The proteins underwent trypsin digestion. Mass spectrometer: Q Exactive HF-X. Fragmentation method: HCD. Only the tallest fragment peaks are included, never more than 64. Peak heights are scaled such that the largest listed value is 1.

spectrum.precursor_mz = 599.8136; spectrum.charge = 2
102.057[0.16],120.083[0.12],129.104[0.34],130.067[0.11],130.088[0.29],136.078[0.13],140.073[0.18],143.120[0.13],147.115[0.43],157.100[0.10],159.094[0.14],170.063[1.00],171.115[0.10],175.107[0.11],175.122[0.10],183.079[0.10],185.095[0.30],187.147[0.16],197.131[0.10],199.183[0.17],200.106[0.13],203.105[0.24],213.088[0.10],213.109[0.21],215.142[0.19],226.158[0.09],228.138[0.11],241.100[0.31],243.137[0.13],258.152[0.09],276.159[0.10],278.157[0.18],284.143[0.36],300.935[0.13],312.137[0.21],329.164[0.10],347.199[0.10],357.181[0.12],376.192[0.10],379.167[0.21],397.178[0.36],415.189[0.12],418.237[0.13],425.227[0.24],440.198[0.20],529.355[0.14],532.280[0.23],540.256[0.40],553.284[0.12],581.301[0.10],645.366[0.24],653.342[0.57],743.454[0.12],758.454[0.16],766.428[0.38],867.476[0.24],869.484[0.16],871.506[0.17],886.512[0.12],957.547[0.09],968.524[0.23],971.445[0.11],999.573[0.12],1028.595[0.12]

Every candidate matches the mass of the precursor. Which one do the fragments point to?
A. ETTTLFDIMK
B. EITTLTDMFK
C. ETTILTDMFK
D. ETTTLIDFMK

D, namely ETTTLIDFMK. Count of matched b and y ions: 6 for A, 4 for B, 5 for C and 8 for D.

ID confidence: 99%
Annotation:
653.34 y5
147.12 y1
540.26 y4
766.43 y6
129.10 y1-H2O
130.09 y1-NH3
425.23 y3
867.48 y7
203.11 a2
968.52 y8
278.16 y2
102.06 a1
120.08 immonium F
415.19 b4-H2O
376.19 internal IDF
213.09 b2-H2O